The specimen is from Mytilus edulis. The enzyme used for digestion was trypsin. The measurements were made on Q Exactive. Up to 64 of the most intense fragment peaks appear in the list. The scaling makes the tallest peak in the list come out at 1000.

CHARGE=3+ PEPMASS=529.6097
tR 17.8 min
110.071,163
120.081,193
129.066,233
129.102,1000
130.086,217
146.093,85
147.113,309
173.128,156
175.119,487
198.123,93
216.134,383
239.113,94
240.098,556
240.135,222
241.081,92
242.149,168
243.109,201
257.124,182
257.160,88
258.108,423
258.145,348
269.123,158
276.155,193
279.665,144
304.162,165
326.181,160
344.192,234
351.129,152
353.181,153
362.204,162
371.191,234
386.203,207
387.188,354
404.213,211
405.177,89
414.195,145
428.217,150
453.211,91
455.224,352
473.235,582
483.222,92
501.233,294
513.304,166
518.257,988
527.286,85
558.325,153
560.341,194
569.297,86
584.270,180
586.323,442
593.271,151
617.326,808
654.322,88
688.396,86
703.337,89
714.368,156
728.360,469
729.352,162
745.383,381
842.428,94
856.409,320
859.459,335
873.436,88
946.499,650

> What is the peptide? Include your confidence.
SKQEIQQQVNQEK - 99%

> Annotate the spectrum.
129.10 [y1-H2O], 130.09 [y1-NH3], 147.11 [y1], 198.12 [b2-H2O], 216.13 [b2], 240.10 [int QE-H2O], 242.15 [int IQ], 243.11 [int NQ], 257.12 [int QQ], 257.16 [int KQ], 258.11 [int QE], 258.15 [y2-H2O], 276.16 [y2], 326.18 [b3-H2O], 344.19 [b3], 353.18 [int QEI-H2O], 371.19 [int QEI], 386.20 [y3-H2O], 387.19 [y3-NH3], 404.21 [y3], 428.22 [y7-H2O++], 455.22 [b4-H2O], 473.24 [b4], 501.23 [y4-NH3], 518.26 [y4], 558.33 [a5], 569.30 [b5-NH3], 586.32 [b5], 617.33 [y5], 728.36 [y6-NH3], 745.38 [y6], 842.43 [b7], 856.41 [y7-NH3], 873.44 [y7]

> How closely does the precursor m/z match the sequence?
The m/z should be 529.6093 in theory, so the error is +0.8 ppm.

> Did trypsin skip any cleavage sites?
1 in total, after K2.